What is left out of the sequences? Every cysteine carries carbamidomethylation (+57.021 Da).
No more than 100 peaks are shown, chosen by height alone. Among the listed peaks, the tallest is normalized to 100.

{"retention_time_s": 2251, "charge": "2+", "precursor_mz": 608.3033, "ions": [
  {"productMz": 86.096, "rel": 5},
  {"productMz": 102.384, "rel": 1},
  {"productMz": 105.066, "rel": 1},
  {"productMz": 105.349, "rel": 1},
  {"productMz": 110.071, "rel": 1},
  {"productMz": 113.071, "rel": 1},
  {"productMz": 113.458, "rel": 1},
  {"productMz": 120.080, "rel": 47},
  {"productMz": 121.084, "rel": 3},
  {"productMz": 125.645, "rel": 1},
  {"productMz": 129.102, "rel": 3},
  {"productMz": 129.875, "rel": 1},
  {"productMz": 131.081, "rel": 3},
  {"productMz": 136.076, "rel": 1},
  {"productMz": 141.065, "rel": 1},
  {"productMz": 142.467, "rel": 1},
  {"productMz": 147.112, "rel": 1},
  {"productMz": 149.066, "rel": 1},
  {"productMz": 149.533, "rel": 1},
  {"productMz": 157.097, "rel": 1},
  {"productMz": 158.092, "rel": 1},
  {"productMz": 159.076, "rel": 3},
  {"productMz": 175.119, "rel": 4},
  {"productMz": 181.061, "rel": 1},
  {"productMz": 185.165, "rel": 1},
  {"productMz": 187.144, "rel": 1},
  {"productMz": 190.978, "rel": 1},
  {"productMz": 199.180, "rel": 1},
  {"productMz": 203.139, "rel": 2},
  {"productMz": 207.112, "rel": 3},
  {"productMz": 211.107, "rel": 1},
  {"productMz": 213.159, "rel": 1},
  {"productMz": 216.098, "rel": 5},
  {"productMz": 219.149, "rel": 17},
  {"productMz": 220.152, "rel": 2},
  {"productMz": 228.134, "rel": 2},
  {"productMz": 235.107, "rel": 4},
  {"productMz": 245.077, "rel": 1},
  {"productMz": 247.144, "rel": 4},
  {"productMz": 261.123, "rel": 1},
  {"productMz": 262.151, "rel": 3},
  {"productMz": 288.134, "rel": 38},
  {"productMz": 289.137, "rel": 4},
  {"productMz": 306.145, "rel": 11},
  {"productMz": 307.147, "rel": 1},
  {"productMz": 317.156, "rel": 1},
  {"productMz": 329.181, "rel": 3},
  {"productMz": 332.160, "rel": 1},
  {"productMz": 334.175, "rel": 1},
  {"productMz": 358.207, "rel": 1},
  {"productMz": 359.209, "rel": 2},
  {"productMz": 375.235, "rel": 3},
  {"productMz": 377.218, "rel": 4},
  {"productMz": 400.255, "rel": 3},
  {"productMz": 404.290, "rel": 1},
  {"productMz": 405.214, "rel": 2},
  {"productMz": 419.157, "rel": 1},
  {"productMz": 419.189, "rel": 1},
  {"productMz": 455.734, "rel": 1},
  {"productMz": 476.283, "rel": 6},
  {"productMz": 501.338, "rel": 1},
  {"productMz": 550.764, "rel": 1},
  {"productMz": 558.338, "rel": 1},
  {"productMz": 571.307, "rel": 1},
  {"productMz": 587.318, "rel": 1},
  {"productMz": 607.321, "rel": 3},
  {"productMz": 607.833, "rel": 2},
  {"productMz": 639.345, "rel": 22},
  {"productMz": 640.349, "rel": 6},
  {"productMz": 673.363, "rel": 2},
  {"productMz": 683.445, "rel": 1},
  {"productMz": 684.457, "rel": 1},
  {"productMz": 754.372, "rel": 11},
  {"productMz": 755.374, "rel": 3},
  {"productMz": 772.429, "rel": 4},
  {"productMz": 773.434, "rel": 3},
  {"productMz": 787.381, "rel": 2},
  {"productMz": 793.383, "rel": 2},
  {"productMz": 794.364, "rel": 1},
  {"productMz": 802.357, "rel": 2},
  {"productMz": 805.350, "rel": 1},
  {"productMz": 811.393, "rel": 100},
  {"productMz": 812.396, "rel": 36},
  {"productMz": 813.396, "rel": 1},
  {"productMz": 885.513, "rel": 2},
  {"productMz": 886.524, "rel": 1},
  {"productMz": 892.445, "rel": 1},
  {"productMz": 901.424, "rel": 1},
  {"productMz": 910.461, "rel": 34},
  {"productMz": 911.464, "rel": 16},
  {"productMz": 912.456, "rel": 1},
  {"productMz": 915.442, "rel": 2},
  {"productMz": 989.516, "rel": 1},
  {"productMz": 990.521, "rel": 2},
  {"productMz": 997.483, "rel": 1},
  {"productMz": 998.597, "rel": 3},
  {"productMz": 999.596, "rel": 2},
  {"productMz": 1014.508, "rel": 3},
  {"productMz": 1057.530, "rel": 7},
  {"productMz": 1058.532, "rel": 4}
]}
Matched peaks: 175.119 [y1] | 262.151 [y2] | 375.235 [y3] | 476.283 [y4] | 639.345 [y5] | 754.372 [y6] | 811.393 [y7] | 910.461 [y8] | 455.734 [y8 2+] | 1057.530 [y9] | 159.076 [b2] | 306.145 [b3] | 405.214 [b4] | 158.092 [y1-NH3] | 358.207 [y3-NH3] | 793.383 [y7-H2O] | 794.364 [y7-NH3] | 892.445 [y8-H2O] | 141.065 [b2-H2O] | 288.134 [b3-H2O] | 131.081 [a2] | 377.218 [a4] | 129.102 [internal VG-CO] | 157.097 [internal VG] | 207.112 [internal SF-CO] | 219.149 [internal FV-CO] | 235.107 [internal SF] | 247.144 [internal FV] | 334.175 [internal SFV] | 419.189 [internal FVGD] | 86.096 [imm L/I] | 120.080 [imm F] | 136.076 [imm Y] | 121.084 [imm F 13C] | 220.152 [internal FV-CO 13C] | 289.137 [b3-H2O 13C] | 307.147 [b3 13C] | 640.349 [y5 13C] | 755.374 [y6 13C] | 812.396 [y7 13C] | 813.396 [y7 13C2] | 911.464 [y8 13C] | 1058.532 [y9 13C]
Suggested sequence: ASFVGDYTLSR
Confidence: 99%
Not ruled out: none found
Mods: none
Calculated mass: 1214.5932 Da
Intensity explained: 84%
Bond coverage: 9 of 10
Measured neutral mass: 1214.592 Da
Stretches of unproven order: A1-S2

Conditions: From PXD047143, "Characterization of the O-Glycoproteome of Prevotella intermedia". Species sampled: Prevotella intermedia ATCC 25611 = DSM 20706. Conditions of this sample: strain: ATCC 25611. The proteins had been digested by trypsin. Instrument = Orbitrap Fusion Lumos.